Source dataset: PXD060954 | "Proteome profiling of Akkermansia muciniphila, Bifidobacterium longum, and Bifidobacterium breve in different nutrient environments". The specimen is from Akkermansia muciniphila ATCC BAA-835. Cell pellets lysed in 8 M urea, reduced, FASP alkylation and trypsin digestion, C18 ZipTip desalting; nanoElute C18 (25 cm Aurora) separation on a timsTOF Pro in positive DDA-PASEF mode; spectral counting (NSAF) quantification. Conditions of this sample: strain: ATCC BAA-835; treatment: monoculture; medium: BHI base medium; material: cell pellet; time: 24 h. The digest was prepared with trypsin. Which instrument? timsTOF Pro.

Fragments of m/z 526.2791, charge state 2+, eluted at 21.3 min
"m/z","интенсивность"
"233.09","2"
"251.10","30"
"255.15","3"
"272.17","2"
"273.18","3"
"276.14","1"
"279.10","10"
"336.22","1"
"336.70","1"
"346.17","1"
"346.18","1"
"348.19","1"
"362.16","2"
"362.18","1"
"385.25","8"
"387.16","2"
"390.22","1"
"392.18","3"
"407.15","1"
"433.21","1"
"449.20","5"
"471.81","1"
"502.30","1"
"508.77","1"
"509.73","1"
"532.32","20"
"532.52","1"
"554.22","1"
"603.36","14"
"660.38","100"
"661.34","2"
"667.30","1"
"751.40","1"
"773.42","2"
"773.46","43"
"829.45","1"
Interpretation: DYLGAFLPR
Confidence: almost certain, 99%
Chemical formula: C50H74N12O13
Theoretical neutral mass: 1050.5498 Da
Intensity explained: 87%
Backbone bonds with an ion: 6 of 8
Protein: Transcription-repair-coupling factor (mfd, A0A6N2TLU5)
Position in protein: 959-967
Protein's organism: Akkermansia muciniphila
Measured neutral mass: 1050.544 Da
Order taken from the database: D1-Y2, P8-R9
Assigned peaks: 251.10 = a2 | 272.17 = y2 | 279.10 = b2 | 385.25 = y3 | 392.18 = b3 | 449.20 = b4 | 532.32 = y4 | 603.36 = y5 | 660.38 = y6 | 667.30 = b6 | 773.46 = y7